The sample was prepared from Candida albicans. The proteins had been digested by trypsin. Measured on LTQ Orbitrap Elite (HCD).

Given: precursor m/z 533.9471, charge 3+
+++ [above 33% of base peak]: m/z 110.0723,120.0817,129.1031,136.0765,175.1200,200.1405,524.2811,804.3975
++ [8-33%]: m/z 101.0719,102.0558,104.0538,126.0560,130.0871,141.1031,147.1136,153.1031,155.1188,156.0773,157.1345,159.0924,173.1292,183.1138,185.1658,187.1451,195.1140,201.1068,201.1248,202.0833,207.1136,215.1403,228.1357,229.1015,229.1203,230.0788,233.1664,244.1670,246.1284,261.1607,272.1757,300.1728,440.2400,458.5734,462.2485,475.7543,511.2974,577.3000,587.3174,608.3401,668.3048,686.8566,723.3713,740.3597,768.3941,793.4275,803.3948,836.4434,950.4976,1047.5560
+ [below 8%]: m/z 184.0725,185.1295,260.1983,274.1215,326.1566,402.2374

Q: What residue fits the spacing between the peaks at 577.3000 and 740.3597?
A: It works out to 163.0597, which fits tyrosine (Y) (residue mass 163.0633).

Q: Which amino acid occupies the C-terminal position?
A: It is arginine (R).

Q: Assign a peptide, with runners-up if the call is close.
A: NIPPMPPLYHHQR
How sure: 99%
Runners-up: none

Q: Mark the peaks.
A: 101.0719 imm. Q, 104.0538 imm. M, 110.0723 imm. H, 136.0765 imm. Y, 175.1200 y1, 200.1405 a2, 228.1357 b2, 326.1566 PPM internal, 440.2400 y3, 475.7543 y7^2+, 524.2811 y8^2+, 577.3000 y4, 686.8566 y11^2+, 740.3597 y5, 950.4976 y7, 1047.5560 y8

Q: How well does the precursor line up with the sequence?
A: That is an error of +3.4 ppm, since the calculated m/z is 533.9453.

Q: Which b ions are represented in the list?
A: b2.

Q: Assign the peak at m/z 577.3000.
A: That peak, m/z 577.3000, is y4: the last 4 residues (HHQR), charge 1+.